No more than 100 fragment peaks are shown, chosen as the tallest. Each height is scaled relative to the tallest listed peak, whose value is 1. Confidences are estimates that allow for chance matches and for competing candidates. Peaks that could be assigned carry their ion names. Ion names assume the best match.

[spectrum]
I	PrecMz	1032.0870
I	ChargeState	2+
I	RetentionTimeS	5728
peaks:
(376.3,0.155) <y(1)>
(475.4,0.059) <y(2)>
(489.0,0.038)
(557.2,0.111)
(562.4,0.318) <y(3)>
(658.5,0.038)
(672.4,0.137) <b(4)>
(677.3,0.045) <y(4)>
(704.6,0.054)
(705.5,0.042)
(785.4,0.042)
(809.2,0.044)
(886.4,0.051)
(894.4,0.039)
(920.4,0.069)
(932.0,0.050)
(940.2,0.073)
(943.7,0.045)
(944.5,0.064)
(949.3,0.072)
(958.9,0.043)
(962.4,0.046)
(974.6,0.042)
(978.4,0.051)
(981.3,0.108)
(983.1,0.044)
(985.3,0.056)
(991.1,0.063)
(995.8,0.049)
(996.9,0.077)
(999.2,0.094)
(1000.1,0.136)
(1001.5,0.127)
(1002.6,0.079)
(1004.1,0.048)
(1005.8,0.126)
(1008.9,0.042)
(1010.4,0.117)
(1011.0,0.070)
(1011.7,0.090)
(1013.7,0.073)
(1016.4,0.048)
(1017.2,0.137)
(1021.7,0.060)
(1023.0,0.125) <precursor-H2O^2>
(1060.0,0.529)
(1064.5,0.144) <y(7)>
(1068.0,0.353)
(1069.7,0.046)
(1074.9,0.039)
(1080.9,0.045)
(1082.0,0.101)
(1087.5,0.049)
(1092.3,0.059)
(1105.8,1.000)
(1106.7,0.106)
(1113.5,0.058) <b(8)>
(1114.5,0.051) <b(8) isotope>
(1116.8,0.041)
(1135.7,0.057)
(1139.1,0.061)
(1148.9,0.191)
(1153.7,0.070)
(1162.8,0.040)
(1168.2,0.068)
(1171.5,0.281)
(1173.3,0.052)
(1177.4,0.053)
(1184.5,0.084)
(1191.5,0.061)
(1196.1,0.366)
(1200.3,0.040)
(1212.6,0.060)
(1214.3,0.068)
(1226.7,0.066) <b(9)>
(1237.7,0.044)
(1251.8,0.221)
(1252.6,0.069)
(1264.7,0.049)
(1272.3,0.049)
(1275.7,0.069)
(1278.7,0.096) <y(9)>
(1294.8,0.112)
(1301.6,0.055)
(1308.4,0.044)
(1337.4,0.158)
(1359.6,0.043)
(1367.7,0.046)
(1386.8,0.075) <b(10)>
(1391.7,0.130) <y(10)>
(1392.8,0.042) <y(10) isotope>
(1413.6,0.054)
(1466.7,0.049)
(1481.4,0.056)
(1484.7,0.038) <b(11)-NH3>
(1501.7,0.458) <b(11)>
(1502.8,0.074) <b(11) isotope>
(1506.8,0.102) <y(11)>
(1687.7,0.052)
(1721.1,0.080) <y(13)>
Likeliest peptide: [TMT6plex]-IVDDLTINLC[Carbamidomethyl]N[Deamidated]SVK[TMT6plex]
Conf.: confident, 99%
Chemical formula: C84[13C]8H157N19[15N]2O29S
Intensity explained: 23%
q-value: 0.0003
Source protein: Collagen alpha-1(XII) chain (COL12A1, Q99715)
Residues: 1367-1380
Organism: Homo sapiens
Measured neutral mass: 2062.159 Da
Residues whose order the peaks leave open: V2-D3, T6-I7

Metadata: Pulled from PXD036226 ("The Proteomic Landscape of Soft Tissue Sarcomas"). Taxon: Homo sapiens. FFPE deparaffinisation, heat lysis, FASP trypsin digestion, TMT 11-plex labelling with pooled reference (131C), high-pH reversed-phase fractionation into 10 fractions, nanoLC on C18 50 cm, Orbitrap Fusion Lumos SPS-MS3. Recorded for this sample: material: formalin-fixed paraffin-embedded tumour tissue; clinical group: soft tissue sarcoma; mixed: 10 sarcoma patient samples plus pooled reference; fraction: high-pH fraction 05. The sample was digested using trypsin. The mass spectrometer used was Orbitrap Fusion Lumos, with CID as the fragmentation method. Fragment masses are of low resolution, good to about 0.5 m/z.